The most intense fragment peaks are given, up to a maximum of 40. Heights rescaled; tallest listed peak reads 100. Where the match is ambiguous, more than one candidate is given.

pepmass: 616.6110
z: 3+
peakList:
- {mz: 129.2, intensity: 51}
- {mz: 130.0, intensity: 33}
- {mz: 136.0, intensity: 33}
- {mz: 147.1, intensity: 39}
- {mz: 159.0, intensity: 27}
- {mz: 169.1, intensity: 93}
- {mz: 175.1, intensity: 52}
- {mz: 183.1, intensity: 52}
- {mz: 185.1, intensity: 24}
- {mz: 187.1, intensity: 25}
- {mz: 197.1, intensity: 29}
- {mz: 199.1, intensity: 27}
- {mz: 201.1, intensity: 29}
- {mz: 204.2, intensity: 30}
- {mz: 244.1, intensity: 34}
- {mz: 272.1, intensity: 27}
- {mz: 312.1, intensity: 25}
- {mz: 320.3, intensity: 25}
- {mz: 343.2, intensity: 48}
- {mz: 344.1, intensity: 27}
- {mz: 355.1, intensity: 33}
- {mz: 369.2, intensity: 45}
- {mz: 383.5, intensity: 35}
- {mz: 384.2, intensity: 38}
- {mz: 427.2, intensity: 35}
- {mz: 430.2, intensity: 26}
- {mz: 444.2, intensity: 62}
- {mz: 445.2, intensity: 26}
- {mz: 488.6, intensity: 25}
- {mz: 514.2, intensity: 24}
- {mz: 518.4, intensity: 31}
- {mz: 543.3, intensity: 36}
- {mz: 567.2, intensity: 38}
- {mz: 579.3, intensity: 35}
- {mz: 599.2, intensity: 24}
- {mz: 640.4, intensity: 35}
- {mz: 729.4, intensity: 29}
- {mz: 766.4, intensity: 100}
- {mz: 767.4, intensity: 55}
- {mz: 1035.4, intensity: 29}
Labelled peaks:
  175.1 y1+
  343.2 y3+
  444.2 y4+
  543.3 y5+
  272.1 y5++
  640.4 y6+
  187.1 b2+
  355.1 y7-H3PO4++
  514.2 b5-NH3+
  159.0 a2+
  427.2 b8-H2O++ or y4-NH3+
Peptide: EGTDQQDPIGS[Phospho]PVTPAR
Match confidence: very strong, 99%
Chemical formula: C73H119N22O32P
Precursor mass error: +0.7 ppm
Share of listed intensity explained: 27%
Cleavages seen: 6 of 16
Protein match: Leucine-rich repeat-containing protein 75A (Lrrc75a, Q7TSF4)
Position in protein: 312-328
Protein's organism: Mus musculus
Observed mass: 1846.811 Da
Order not fixed by the main ion series: E1-G2, T3-S11, P15-A16

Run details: The specimen is from Mus musculus. Instrument: Orbitrap Fusion Lumos. The fragment scans are low resolution (about ±0.5 m/z).